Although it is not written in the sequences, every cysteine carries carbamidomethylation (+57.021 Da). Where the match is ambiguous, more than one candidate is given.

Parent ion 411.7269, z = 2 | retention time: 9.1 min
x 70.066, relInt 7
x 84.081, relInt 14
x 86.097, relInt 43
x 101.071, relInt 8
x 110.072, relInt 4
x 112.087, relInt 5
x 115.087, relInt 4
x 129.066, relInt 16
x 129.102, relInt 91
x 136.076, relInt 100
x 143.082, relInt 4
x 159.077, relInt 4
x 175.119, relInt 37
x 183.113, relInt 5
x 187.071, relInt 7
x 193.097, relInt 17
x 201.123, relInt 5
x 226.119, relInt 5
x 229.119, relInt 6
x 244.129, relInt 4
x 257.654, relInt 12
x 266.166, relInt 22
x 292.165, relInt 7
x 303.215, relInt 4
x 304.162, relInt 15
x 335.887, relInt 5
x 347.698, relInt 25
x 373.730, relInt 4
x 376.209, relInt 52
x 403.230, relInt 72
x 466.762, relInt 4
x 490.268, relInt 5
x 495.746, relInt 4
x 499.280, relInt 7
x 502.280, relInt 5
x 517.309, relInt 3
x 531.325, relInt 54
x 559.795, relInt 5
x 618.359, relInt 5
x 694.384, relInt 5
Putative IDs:
  AGYKVER | almost certain, 99%
Elemental formula: C36H59N11O11 | Monoisotopic mass: 821.4396 Da | Precursor error: -0.4 ppm | Share of listed intensity explained: 65% | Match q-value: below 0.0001 | Observed mass: 821.439 Da
Annotated peaks: 84.081 Imm-K-NH3 | 101.071 a_2 | 112.087 Imm-R-NH3 | 129.066 b_2 | 136.076 Imm-Y | 175.119 y_1 | 201.123 VE-CO internal | 229.119 VE internal | 257.654 y_4-NH3++ | 266.166 y_4++ | 292.165 YK internal | 304.162 y_2 | 347.698 y_5++ | 376.209 y_6++ | 403.230 y_3 | 531.325 y_4 | 694.384 y_5

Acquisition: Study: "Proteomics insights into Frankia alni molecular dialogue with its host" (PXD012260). The analysed material came from Frankia alni ACN14a. Experimental condition: strain: ACN14a. Protease used: trypsin. Measured on Q Exactive.